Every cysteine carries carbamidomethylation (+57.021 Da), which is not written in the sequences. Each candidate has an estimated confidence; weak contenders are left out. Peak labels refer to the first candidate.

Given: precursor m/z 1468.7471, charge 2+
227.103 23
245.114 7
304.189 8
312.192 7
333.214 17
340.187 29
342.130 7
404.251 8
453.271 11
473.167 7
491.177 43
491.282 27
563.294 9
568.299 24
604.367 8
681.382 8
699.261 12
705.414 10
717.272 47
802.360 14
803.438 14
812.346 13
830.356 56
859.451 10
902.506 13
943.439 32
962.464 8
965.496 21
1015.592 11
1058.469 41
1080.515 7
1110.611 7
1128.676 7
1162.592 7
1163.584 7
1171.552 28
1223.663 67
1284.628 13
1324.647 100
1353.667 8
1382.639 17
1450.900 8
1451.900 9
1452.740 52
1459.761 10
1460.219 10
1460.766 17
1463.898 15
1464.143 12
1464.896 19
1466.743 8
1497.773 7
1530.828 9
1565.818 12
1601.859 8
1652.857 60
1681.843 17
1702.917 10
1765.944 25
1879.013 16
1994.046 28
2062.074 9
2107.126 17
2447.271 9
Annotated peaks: 333.214 (y3 +SVK), 404.251 (y4 +A), 491.282 (y5 +S), 604.367 (y6 +I), 705.414 (y7 +T), 965.496 (y9 +ME), 1080.515 (y10 +D), 1324.647 (y12 +PF), 1452.740 (y13 +K), 1565.818 (y14 +L), 1652.857 (y15 +S), 1765.944 (y16 +I), 1879.013 (y17 +L), 1994.046 (y18 +D), 2107.126 (y19 +I), 1110.611 (y20(2+) +I), 1223.663 (y22(2+) +PE), 491.177 (b4), 717.272 (b6 +PE), 830.356 (b7 +I), 943.439 (b8 +I), 1058.469 (b9 +D), 1171.552 (b10 +L), 1284.628 (b11 +I), 473.167 (b4-H2O), 699.261 (b6-H2O), 812.346 (b7-H2O), 1353.667 (b12-H2O), 1466.743 (b13-H2O), 802.360 (a7), 1460.219 (precursor-NH3(2+)), 227.103 (int. PE), 340.187 (int. PEI), 342.130 (int. DPE), 453.271 (int. PEII), 568.299 (int. PEIID), 681.382 (int. PEIIDL)
Leading candidate: [+26.0157]-EGYDPEIIDLISLKPFDMETISASVK, strong
Modifications: an acetaldehyde adduct on the N-terminus
Precursor mass error: +0.7 ppm
Intensity explained: 76%
Cleavages seen: 17 of 25
Protein's organism: Synechocystis sp.
Measured neutral mass: 2935.480 Da

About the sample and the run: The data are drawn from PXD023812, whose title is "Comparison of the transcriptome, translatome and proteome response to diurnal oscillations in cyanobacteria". Species: Synechocystis sp. PCC 6803 substr. GT-I. Recorded for this sample: strain: PCC 6803 substrain GT-I; material: cells; medium: BG-11; setting: turbidostat photobioreactor, artificial day-night light regime, 7% CO2. Protease: trypsin. Data were collected with HCD fragmentation on Q Exactive HF.